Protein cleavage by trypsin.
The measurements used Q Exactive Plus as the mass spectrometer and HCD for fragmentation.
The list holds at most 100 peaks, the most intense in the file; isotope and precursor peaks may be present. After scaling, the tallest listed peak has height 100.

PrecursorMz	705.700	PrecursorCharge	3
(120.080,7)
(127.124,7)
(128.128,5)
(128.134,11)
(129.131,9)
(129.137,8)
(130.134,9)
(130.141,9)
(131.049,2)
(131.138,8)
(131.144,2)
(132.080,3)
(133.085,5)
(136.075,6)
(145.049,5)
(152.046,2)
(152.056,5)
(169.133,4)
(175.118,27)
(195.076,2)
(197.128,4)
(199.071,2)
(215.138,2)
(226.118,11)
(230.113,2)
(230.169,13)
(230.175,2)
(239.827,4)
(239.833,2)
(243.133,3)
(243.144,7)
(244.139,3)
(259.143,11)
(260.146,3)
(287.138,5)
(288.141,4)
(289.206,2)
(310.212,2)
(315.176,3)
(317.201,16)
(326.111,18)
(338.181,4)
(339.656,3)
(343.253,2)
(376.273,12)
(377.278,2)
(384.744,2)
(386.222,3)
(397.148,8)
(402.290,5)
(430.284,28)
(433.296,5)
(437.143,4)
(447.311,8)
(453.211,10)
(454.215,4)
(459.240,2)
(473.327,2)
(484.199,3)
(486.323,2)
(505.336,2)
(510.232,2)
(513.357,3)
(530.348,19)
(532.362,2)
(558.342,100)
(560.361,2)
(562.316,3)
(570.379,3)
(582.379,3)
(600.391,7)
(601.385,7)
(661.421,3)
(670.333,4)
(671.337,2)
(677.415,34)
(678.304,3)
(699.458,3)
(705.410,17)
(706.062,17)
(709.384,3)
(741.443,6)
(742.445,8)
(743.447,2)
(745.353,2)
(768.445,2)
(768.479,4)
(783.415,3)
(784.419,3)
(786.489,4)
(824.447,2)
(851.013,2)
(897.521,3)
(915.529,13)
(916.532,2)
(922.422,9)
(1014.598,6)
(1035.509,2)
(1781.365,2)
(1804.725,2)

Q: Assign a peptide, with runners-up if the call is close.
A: [TMT6plex]-IGLSVSEVIEGYEIAC[Trioxidation]R, probability 90%

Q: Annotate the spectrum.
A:
reporter	127.12
reporter	128.13
reporter	128.13
reporter	129.13
reporter	129.14
reporter	130.13
reporter	130.14
reporter	131.14
reporter	131.14
imm. Y	136.08
y1	175.12
cleaved tag	230.17
y2	326.11
b1	343.25
y3	397.15
y4	510.23
b3	513.36
b4-18	582.38
b4	600.39
b5	699.46
b6-18	768.48
b6	786.49
b7-18	897.52
b7	915.53
b7 M+1	916.53
b8	1014.60

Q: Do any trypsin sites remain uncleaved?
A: None present.

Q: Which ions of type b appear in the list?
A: b1, b3, b4, b5, b6, b7 and b8.